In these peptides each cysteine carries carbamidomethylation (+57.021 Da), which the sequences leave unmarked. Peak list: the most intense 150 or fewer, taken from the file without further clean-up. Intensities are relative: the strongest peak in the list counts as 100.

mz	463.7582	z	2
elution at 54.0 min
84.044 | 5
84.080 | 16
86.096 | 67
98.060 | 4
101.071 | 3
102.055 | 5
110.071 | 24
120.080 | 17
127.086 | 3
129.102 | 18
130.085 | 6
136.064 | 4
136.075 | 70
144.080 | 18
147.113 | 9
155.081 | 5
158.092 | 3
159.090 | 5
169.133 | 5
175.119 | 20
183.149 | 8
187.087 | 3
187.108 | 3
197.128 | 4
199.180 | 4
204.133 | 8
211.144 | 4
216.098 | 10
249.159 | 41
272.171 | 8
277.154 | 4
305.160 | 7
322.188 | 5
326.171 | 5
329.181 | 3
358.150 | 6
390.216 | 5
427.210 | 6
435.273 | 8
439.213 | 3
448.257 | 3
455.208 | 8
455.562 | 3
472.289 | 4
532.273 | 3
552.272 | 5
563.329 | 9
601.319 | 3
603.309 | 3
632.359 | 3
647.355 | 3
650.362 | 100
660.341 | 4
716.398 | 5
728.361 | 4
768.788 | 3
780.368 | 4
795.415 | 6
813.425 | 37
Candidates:
1. LYSQLFR [99%]
PTMs: none; From protein: mannosyl-oligosaccharide glucosidase (TGME49_242020, S8GPY2); Location: 558-564
Interpreted peaks: 650.362 y5, 136.075 Y immonium, 86.096 L/I immonium, 249.159 a2, 813.425 y6, 175.119 y1, 120.080 F immonium, 216.098 internal-SQ, 563.329 y4, 435.273 y3, 305.160 y2-NH3, 795.415 y6-H2O, 84.044 Q-NH3 immonium, 322.188 y2, 277.154 b2, 158.092 y1-NH3, 329.181 internal-SQL, 101.071 Q immonium

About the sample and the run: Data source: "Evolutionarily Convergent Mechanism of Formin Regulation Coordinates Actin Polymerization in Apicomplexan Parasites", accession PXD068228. Sample species: Toxoplasma gondii ME49. The sample: strain: ME49; extract: in-gel tryptic digest. Digestion was done with trypsin. Acquisition instrument: Orbitrap Eclipse.